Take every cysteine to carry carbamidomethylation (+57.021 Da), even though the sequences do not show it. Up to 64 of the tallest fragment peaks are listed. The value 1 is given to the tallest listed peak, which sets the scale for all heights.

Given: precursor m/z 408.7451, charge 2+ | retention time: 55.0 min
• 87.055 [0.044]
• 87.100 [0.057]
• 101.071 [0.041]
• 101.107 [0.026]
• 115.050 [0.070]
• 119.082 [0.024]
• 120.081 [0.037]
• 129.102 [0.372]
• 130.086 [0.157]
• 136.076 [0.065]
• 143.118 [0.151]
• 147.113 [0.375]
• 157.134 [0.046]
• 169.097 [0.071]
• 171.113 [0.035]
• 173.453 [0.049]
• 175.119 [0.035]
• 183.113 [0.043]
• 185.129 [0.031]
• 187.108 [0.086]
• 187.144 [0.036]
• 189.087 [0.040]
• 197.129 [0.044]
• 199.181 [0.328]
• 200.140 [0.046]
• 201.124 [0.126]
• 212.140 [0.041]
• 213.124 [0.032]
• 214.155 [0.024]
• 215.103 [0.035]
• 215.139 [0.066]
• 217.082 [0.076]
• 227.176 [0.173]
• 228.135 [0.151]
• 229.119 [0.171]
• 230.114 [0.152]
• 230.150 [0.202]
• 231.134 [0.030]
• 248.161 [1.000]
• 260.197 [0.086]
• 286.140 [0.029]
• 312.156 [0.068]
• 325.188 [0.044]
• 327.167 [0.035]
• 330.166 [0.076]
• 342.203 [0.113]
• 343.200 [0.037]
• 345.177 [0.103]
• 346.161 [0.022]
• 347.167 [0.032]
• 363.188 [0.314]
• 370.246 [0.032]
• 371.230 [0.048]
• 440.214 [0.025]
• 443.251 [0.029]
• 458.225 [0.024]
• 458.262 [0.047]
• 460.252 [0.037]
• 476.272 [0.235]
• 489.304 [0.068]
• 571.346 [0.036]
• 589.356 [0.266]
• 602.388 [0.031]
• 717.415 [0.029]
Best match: GGILLDTK (prob. 50%) or GGLLLDTK (prob. 50%)
I/L variants: identical fragment masses.
Ions assigned (best match):
m/z 248.16: y2
m/z 147.11: y1
m/z 129.10: y1-H2O
m/z 199.18: internal IL-CO
m/z 363.19: y3
m/z 589.36: y5
m/z 476.27: y4
m/z 230.15: y2-H2O
m/z 227.18: internal IL
m/z 229.12: internal LD
m/z 130.09: y1-NH3
m/z 143.12: internal GI-CO
m/z 228.14: b3
m/z 201.12: internal LD-CO
m/z 342.20: internal LLD
m/z 345.18: y3-H2O
m/z 330.17: internal LDT
m/z 217.08: internal DT
m/z 115.05: b2
m/z 312.16: internal LDT-H2O
m/z 371.23: y7-H2O^2+
m/z 458.26: y4-H2O
m/z 200.14: a3
m/z 87.06: a2
m/z 189.09: internal DT-CO
m/z 571.35: y5-H2O
m/z 171.11: internal GI
m/z 231.13: y2-NH3
m/z 443.25: internal LLDT
m/z 101.11: K immonium
m/z 346.16: y3-NH3

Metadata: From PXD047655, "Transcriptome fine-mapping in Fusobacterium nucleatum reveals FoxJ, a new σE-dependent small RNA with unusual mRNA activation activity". The sample derives from Fusobacterium nucleatum subsp. nucleatum ATCC 23726. Sample details: strain: ATCC 23726; material: cells; genome: NZ_CP028109.1. Cleaved with trypsin. The fragmentation method was HCD, and the measurements were made on Orbitrap Fusion.